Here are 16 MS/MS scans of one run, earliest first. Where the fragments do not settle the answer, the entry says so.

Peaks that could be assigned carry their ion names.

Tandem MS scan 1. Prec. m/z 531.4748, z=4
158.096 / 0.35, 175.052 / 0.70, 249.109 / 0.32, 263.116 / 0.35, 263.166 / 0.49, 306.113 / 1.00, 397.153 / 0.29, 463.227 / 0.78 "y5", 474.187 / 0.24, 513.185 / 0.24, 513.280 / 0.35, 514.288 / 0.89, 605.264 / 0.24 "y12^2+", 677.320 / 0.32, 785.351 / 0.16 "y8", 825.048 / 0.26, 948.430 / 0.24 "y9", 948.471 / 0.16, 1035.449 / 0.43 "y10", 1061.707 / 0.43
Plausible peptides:
* GEQHGSSSGSSSSYGQHGSGSR [tentative, 60%]
* something else [tentative, 40%]

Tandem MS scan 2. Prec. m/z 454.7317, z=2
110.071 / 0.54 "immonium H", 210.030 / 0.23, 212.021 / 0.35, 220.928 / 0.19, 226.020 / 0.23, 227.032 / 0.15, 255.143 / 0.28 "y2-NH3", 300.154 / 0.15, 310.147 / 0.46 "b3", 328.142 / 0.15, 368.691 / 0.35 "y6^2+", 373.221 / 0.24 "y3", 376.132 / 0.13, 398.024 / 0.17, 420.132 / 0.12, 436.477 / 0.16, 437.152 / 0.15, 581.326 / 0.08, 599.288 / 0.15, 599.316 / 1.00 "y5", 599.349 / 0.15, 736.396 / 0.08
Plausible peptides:
* TAHPETPR [tentative, 55%]
* something else [tentative, 45%]

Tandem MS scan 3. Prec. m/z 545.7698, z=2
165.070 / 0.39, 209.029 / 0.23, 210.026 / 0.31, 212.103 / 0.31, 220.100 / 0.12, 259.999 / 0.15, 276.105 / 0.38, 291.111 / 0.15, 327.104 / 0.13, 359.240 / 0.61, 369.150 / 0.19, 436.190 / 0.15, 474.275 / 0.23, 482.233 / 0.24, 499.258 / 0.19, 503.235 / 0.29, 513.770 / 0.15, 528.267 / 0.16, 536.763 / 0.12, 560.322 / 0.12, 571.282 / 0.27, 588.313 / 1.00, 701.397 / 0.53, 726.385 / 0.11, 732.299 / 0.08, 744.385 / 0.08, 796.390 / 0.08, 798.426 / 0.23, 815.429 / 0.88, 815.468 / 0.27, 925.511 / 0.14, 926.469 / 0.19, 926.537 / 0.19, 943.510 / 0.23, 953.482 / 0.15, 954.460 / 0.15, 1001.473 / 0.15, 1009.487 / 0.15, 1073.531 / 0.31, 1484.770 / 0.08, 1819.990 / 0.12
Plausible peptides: not identified

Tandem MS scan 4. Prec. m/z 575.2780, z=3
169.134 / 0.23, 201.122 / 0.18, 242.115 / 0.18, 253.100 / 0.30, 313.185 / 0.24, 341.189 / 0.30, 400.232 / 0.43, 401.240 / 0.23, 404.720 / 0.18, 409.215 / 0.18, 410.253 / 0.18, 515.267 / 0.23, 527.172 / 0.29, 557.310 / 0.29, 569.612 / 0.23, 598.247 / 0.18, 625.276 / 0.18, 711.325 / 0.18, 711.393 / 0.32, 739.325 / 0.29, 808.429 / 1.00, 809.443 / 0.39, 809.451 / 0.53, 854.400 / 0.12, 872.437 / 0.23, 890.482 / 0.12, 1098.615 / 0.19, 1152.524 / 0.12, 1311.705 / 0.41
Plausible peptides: unassigned

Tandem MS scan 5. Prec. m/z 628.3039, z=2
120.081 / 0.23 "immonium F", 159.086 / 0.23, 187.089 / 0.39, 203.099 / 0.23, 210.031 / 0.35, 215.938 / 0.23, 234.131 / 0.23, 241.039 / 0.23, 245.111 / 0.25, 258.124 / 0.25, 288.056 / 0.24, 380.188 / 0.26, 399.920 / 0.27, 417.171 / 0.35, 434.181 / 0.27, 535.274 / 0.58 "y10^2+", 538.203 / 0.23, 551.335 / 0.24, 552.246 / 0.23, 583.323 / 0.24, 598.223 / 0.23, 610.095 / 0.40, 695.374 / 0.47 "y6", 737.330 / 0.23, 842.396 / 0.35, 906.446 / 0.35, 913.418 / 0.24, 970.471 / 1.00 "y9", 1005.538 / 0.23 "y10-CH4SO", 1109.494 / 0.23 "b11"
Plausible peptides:
* ADVGAM[Oxidation]QSFVSK [fairly confident, 85%]
* something else [doubtful, 15%]
Modifications: oxidation on M6
Monoisotopic mass: 1254.5914 Da
Precursor error: +1.4 ppm
Explained intensity: 30%
Order not fixed by the main ion series: A1-D2, G4-M6, Q7-S11

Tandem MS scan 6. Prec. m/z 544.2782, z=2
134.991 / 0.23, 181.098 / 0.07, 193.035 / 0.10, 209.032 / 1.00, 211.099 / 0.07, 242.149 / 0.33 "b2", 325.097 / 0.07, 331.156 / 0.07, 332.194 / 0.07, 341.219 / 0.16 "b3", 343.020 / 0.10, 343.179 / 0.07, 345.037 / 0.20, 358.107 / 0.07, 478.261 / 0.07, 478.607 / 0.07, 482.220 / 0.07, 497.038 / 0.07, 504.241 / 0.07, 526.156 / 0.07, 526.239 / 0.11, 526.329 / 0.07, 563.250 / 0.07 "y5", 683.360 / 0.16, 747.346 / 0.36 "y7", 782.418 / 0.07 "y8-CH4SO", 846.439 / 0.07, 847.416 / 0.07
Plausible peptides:
* LQVPSPSM[Oxidation]GR [doubtful, 35%]
* something else [leaning, 65%]

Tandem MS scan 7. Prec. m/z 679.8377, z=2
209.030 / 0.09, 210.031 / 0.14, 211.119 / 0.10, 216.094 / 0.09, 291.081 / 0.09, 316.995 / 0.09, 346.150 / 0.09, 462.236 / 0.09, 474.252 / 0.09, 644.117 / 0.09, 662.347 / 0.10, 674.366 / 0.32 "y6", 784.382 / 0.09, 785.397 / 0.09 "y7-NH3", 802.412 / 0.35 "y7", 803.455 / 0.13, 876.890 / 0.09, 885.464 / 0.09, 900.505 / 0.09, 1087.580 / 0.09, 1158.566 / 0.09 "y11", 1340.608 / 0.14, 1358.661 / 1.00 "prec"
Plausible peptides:
* EAADGIQSLQGNR [fairly confident, 85%]
* something else [doubtful, 15%]
Modifications: none
Monoisotopic mass: 1357.6586 Da
Precursor error: +1.6 ppm
Explained intensity: 51%
Order not fixed by the main ion series: E1-A2, A3-I6, S8-R13

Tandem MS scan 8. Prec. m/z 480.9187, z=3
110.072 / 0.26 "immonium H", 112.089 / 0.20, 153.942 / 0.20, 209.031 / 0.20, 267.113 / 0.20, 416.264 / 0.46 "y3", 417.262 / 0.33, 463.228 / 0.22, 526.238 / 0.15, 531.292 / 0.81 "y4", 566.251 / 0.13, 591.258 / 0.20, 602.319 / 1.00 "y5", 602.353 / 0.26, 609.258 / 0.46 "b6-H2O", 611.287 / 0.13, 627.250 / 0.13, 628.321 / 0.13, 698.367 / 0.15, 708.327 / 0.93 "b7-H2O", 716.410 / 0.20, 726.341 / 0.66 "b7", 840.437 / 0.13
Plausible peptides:
* SAEHTTVLADQLR [fairly confident, 90%]
Modifications: none
Monoisotopic mass: 1439.7369 Da
Precursor error: -1.8 ppm
Explained intensity: 61%
Order not fixed by the main ion series: S1-V7, Q11-R13

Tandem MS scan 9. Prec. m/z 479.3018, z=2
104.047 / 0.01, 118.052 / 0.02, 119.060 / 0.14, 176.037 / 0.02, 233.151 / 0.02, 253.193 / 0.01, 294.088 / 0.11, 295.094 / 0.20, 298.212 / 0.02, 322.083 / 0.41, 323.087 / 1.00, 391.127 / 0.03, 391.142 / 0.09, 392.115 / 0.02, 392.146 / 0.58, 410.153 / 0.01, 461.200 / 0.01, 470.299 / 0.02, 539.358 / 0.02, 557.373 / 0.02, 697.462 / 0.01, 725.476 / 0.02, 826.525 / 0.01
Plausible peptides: no confident match

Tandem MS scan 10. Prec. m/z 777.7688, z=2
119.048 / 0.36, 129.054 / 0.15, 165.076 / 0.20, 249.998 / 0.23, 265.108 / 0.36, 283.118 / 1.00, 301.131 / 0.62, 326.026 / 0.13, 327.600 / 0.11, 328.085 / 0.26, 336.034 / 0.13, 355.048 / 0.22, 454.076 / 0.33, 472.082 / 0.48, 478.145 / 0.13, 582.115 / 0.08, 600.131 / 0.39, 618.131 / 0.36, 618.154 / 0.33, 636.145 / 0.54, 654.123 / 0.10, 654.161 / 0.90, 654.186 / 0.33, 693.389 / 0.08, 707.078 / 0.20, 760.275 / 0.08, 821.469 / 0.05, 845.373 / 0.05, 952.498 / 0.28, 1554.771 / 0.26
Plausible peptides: unknown

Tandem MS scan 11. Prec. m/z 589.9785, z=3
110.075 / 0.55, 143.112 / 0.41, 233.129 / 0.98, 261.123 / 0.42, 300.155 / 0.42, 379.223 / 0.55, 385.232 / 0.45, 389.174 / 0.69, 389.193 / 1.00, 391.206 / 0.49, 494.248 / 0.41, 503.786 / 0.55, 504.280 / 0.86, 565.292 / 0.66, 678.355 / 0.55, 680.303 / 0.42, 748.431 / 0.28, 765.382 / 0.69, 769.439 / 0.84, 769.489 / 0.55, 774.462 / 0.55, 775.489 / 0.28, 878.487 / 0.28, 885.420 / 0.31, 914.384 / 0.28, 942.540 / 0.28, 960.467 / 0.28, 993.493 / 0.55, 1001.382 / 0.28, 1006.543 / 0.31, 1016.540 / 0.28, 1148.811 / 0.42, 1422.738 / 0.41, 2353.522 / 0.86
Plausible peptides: no reliable match

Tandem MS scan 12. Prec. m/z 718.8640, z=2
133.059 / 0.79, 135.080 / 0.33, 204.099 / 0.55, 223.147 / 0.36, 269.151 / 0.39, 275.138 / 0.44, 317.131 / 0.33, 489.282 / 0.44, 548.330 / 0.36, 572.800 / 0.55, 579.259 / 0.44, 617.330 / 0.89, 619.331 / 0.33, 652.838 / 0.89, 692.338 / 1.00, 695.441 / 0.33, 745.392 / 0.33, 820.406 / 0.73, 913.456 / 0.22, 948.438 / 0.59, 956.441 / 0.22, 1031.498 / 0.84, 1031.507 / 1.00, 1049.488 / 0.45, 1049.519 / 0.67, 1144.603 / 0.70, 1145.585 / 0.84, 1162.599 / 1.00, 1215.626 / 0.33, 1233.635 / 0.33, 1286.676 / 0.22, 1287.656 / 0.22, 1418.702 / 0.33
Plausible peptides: none found

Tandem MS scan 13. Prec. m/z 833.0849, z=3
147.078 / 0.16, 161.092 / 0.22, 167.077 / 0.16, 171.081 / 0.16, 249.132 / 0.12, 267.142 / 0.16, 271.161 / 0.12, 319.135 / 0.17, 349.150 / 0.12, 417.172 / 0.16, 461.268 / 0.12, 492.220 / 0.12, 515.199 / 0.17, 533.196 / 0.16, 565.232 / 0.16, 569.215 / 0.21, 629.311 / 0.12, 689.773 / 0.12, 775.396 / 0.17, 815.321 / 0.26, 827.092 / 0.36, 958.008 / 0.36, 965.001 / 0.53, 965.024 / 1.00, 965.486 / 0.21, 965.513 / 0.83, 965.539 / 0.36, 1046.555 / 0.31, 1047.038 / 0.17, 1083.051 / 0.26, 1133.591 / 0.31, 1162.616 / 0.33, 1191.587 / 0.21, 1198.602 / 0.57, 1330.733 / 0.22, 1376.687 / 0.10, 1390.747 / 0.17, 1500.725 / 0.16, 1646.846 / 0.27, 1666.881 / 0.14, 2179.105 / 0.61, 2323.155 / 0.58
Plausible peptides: no reliable match

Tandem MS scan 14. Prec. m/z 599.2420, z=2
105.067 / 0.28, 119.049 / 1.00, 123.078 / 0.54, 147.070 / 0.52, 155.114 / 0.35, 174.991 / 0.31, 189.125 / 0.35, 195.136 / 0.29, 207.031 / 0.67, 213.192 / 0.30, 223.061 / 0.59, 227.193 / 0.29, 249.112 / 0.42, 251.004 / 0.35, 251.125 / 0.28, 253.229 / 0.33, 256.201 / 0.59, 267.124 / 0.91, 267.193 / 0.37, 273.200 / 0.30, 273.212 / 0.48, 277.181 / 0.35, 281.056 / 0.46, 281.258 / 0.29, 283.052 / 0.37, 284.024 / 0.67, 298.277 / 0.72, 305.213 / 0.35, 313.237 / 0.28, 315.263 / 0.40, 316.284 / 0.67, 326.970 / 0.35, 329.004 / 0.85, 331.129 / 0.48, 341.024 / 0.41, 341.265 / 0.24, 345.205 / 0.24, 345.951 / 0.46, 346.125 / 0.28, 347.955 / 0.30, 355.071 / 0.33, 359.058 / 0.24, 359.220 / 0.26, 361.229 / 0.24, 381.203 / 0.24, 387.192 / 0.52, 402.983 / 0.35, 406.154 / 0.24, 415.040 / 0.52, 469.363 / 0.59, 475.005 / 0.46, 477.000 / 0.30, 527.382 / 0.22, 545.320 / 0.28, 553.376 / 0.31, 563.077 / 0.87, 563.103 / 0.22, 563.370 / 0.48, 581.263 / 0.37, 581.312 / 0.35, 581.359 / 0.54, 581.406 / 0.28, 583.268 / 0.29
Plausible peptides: not identified

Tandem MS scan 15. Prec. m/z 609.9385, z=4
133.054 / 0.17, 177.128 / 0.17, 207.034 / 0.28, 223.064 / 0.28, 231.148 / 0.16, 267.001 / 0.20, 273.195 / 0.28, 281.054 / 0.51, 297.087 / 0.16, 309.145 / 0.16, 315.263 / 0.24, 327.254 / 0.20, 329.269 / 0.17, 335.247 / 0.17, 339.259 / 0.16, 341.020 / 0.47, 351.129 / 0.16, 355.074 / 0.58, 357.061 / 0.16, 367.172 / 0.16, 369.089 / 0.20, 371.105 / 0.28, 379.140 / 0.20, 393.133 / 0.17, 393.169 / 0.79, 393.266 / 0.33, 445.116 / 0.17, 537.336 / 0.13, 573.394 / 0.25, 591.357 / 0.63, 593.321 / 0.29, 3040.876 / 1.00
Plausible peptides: no confident match

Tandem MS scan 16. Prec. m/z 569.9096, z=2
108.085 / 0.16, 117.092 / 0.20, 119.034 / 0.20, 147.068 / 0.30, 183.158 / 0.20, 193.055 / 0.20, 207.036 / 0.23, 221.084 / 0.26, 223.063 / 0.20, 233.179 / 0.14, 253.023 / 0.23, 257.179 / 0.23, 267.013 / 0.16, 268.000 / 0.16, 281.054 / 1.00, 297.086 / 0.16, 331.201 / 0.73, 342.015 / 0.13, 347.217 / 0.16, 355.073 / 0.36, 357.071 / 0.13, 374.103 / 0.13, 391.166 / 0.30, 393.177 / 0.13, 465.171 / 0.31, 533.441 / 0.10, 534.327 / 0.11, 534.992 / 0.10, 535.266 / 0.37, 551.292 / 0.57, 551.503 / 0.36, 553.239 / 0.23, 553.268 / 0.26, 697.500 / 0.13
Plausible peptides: none found

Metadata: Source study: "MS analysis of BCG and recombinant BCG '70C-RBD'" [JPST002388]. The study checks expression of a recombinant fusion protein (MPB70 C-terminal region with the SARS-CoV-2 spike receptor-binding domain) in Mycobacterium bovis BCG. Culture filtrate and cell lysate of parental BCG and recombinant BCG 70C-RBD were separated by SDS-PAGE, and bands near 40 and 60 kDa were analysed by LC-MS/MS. Recorded for this sample: organism: Mycobacterium bovis BCG; medium: Sauton medium; extract: SDS-PAGE gel band, in-gel trypsin digest. Proteins were subjected to digestion with trypsin. MS/MS acquired on TripleTOF 5600.